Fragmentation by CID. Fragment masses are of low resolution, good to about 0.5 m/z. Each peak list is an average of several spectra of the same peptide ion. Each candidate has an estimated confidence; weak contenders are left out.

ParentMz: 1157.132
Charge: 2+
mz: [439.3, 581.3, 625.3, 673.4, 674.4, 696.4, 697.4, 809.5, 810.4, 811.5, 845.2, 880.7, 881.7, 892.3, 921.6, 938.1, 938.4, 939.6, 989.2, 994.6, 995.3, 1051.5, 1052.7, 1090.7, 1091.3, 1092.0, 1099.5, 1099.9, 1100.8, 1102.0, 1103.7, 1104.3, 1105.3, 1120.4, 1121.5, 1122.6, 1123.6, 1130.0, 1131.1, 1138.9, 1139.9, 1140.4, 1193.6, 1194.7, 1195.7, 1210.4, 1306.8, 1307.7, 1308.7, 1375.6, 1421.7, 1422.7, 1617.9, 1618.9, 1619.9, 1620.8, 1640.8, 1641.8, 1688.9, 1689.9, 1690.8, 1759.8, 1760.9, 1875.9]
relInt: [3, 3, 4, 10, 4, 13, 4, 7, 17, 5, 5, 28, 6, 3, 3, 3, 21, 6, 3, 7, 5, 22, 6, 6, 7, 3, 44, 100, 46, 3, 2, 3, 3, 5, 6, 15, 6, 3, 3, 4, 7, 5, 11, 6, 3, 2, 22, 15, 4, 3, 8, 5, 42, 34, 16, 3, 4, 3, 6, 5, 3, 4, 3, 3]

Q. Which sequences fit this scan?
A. DPLLDAAPVDIAALQHGSLLQR, confident, 99%

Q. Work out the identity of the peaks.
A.
m/z 1099.9: y21^2
m/z 1617.9: y15
m/z 1618.9: y15 13C
m/z 880.7: y17^2
m/z 1306.8: y12
m/z 1051.5: y9
m/z 938.4: y8
m/z 810.4: y7
m/z 1122.6: y10
m/z 1307.7: y12 13C
m/z 696.4: b7
m/z 1193.6: y11
m/z 673.4: y6
m/z 1421.7: y13
m/z 809.5: y15^2
m/z 994.6: y19^2
m/z 1052.7: y9 13C
m/z 1123.6: y10 13C
m/z 1194.7: y11 13C
m/z 939.6: y8 13C
m/z 1688.9: y16
m/z 811.5: y7 13C
m/z 1689.9: y16 13C
m/z 1422.7: y13 13C
m/z 1120.4: b11
m/z 1640.8: b16
m/z 697.4: b7 13C
m/z 674.4: y6 13C
m/z 625.3: b6
m/z 439.3: b4
m/z 1641.8: b16 13C
m/z 938.1: y18^2
m/z 892.3: b9
m/z 1375.6: b14